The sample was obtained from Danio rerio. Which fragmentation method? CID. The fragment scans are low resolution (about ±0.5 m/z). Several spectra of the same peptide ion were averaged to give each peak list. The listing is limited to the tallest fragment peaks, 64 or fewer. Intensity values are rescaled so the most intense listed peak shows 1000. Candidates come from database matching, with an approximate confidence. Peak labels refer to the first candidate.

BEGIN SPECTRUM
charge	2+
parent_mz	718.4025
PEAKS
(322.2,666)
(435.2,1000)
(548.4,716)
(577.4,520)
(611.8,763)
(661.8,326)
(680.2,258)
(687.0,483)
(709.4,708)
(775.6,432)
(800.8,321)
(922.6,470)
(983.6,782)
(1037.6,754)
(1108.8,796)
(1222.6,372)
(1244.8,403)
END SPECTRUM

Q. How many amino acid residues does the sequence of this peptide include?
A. It contains 12 residues.

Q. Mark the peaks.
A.
435.2,y3+
1108.8,y9+
983.6,b9-H2O+
611.8,y10++
1037.6,y8+
548.4,y4+
709.4,precursor-H2O++
322.2,y2+
922.6,y7+
775.6,y6+
661.8,y5+ or y11++

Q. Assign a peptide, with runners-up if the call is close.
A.
1. LTLADM(+15.99)NLLLFR, probability 99%